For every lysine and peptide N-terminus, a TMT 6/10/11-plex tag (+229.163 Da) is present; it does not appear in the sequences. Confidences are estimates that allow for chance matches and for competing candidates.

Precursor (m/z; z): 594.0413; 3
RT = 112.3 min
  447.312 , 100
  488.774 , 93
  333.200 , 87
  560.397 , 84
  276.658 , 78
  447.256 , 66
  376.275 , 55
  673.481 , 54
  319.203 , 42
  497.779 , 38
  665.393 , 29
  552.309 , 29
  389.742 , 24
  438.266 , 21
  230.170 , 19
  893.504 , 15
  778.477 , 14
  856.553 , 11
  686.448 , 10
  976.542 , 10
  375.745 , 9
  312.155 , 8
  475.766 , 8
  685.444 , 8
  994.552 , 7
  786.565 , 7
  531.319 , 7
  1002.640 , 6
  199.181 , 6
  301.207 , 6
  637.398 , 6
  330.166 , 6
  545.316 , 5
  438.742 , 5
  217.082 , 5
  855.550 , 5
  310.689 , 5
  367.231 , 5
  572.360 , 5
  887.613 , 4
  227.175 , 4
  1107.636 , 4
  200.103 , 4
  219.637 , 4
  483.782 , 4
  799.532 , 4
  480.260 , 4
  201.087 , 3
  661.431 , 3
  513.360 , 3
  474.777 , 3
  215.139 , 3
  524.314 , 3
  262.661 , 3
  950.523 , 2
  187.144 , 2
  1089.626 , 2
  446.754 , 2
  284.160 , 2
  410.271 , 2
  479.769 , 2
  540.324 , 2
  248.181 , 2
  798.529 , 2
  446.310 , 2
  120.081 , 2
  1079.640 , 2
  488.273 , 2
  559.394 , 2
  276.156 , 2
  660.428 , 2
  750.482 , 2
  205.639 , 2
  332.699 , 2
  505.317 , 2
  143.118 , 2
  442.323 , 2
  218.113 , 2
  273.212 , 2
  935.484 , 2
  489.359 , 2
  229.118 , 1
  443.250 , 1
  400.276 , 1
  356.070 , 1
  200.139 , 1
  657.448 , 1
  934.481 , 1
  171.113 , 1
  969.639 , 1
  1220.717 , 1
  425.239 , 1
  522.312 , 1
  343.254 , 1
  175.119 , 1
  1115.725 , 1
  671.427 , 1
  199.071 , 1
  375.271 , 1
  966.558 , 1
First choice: AHNLLDTLLLAK - near certain
Formula: C76[13C]8H144N18[15N]2O21; Calculated monoisotopic mass: 1779.1024 Da; Precursor error: -0.2 ppm; Intensity explained: 82%; Cleavages seen: 11 of 11; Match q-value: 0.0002; Protein: Probable cytochrome P450 311a1 (Cyp311a1, Q9VYQ7); Position in protein: 261-272; Species: Drosophila melanogaster; Precursor neutral mass: 1779.102 Da
Ion assignments: y2 (447.31), b7-H2O 2+ (488.77), b4 2+ (333.20), y3 (560.40), b3 2+ (276.66), b6 2+ (447.26), y1 (376.28), y4 (673.48), b7 2+ (497.78), b4 (665.39), b3 (552.31), b5 2+ (389.74), b2 (438.27), intact tag (230.17), b6 (893.50), b5 (778.48), b7-H2O (976.54), internal LDT-H2O (312.16), b7 (994.55), y5 (786.57), y7 (1002.64), internal LL-CO (199.18), b1 (301.21), a4 (637.40), internal LDT (330.17), b8-H2O 2+ (545.32), b6-NH3 2+ (438.74), internal DT (217.08), y6 (887.61), internal LL (227.18), b8 (1107.64), b2 2+ (219.64), internal TL (215.14), a3 (524.31), internal TL-CO (187.14), b8-H2O (1089.63), a2 (410.27), a8 (1079.64), a5 (750.48), a1 (273.21), internal LD (229.12), internal LLDT (443.25), b9 (1220.72), y8 (1115.73), internal DT-H2O (199.07), a7 (966.56)

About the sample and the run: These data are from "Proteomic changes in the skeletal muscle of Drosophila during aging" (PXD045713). Material from Drosophila melanogaster was analysed. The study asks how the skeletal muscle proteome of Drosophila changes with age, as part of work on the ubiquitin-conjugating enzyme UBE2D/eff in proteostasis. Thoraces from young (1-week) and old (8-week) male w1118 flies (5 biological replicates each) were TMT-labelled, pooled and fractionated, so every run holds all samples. The sample: run type: fraction series; strain: w1118; material: thorax (skeletal muscle), male; mixed conditions: age 1 week and 8 weeks; fraction: 15. Digestion was done with trypsin. MS2 spectra: HCD, acquired on Orbitrap Fusion.